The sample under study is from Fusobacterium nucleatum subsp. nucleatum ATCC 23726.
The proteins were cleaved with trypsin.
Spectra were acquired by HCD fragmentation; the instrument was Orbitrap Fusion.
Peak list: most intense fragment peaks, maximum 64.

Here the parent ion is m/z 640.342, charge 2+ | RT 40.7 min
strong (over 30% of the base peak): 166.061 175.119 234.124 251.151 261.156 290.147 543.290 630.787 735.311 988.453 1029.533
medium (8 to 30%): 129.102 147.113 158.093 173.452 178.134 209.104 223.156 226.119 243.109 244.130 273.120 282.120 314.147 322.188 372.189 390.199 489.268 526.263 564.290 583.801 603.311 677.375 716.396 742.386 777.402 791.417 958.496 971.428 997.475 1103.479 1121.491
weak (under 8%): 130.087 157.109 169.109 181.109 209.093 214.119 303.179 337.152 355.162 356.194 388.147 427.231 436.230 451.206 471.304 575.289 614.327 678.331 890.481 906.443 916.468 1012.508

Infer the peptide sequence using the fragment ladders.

Precursor record: m/z 640.342 | charge 2+ | neutral mass 1278.669 Da.

y ladder as read from the C-terminus, with water plus a proton (19.018) as the base:
y1 147.113: +128.095 = K
y2 261.156: +114.043 = N
y3 390.199: +129.043 = E
y4 489.268: +99.069 = V
y5 603.311: +114.043 = N
y6 716.396: +113.085 = L/I
y8 958.496: +242.100 = a gap that could be N + Q
y9 1029.533: +71.037 = A
Beyond the last y ion, up to the whole peptide (MH+): 250.14 = a gap that could be H + L/I

Start at 1.007 (a proton) and follow the b series from the N-terminus:
b2 251.151: +250.144 = a gap that could be H + L/I
b3 322.188: +71.037 = A
b4 436.230: +114.042 = N
b5 564.290: +128.060 = Q
b6 677.375: +113.085 = L/I
b7 791.417: +114.042 = N
b8 890.481: +99.064 = V
MH+ - H2O - last b ion: 371.19 = a gap (residues unknown)

These singly charged ions give only part of the sequence: [250.144]ANQLNVENK. I and L are not distinguished.

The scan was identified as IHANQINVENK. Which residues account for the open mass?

- IH: calculated 250.143, observed 250.144
Whole peptide: calculated 1278.668 Da, measured 1278.669.

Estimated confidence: very strong
Ion assignments: y1-18 (129.10); y1-17 (130.09); y1 (147.11); a2 (223.16); y2-17 (244.13); b2 (251.15); y2 (261.16); int(ANQ) (314.15); b3 (322.19); int(NQI) (356.19); y3-18 (372.19); y3 (390.20); int(ANQI) (427.23); b4 (436.23); int(HANQ) (451.21); y4 (489.27); b5 (564.29); y10-17^2 (575.29); y10^2 (583.80); y5 (603.31); b6 (677.38); y6 (716.40); b7 (791.42); b8 (890.48); y8 (958.50); y9-17 (1012.51); y9 (1029.53)
Looks chimeric with: RGLTDAQMDDR [z=2] - y1 (175.12); y2 (290.15); b5 (543.29); b6 (614.33); y6 (735.31); b7 (742.39); b9 (988.45); b10 (1103.48); y10 (1121.49)